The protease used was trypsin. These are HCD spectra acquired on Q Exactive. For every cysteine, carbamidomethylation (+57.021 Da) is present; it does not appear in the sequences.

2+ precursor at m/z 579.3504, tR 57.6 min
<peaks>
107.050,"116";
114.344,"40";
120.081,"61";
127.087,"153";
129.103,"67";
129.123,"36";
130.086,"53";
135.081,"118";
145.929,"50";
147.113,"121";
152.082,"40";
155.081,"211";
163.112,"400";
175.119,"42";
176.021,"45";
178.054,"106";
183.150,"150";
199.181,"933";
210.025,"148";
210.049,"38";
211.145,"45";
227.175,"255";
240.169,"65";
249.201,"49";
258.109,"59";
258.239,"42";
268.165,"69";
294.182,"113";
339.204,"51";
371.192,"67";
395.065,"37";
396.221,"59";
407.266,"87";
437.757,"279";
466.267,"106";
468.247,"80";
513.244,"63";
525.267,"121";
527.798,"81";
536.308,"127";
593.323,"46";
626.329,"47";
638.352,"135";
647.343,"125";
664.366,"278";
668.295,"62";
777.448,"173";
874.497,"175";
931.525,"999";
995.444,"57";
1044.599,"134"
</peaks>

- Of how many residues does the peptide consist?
  Its length is 10 residues.

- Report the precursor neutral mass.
  The expression (m/z − 1.00728) × 2 evaluates to 1156.686 Da.

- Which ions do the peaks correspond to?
  147.113 y_1, 294.182 y_2, 407.266 y_3, 536.308 y_4, 664.366 y_5, 777.448 y_6, 874.497 y_7, 437.757 y_7^2+, 931.525 y_8, 466.267 y_8^2+, 227.175 b_2, 129.103 y_1-H2O, 130.086 y_1-NH3, 647.343 y_5-NH3, 199.181 a_2, 127.087 internal-GP-CO, 155.081 internal-GP, 183.150 internal-PI-CO, 211.145 internal-PI, 258.109 internal-QE, 268.165 internal-LGP, 339.204 internal-PIQ, 371.192 internal-IQE, 396.221 internal-GPIQ, 468.247 internal-PIQE, 120.081 imm F

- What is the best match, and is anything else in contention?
  LLGPIQEIFK [confident, 99%]

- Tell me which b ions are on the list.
  b2.

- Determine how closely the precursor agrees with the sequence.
  By calculation the m/z is 579.3501, which means an error of +0.6 ppm.